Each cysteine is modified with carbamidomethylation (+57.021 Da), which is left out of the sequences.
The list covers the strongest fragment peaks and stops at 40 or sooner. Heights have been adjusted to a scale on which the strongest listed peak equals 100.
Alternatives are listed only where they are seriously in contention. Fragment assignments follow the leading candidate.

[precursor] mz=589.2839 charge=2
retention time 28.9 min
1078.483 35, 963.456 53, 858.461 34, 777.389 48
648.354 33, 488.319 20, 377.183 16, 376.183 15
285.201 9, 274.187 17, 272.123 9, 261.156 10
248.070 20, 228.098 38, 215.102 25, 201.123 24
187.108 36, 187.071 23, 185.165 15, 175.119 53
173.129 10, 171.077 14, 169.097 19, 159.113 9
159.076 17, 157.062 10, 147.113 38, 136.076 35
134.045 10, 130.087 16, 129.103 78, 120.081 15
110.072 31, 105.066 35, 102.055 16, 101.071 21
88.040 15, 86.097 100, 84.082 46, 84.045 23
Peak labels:
y1 175.119
y2 274.187
y4 488.319
y5 648.354
y6 777.389
y8 963.456
y9 1078.483
b2 215.102
b3 272.123
a2 187.108
immonium E-18 84.045
immonium L/I 86.097
immonium D 88.040
immonium E 102.055
Candidate: VDGEECTIVR - good
Mods: only the fixed ones | Formula: C47H80N14O19S | Mass error: +7.4 ppm | Share of listed intensity explained: 44% | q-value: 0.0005 | Precursor neutral mass: 1176.553 Da

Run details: The study compares short-read, long-read and hybrid metagenomic assemblies for gene and protein prediction. For one human fecal sample from a healthy volunteer, metatranscriptomic and metaproteomic data were used to check the metagenome-based protein predictions. The single metaproteomic run is searched against the predicted protein databases. Sample details: organism: human gut metagenome; material: feces; clinical group: healthy; extract: protein fraction from sequential DNA/RNA/protein extraction, in-gel tryptic digest. Protein cleavage by trypsin. Source instrument: Q Exactive HF.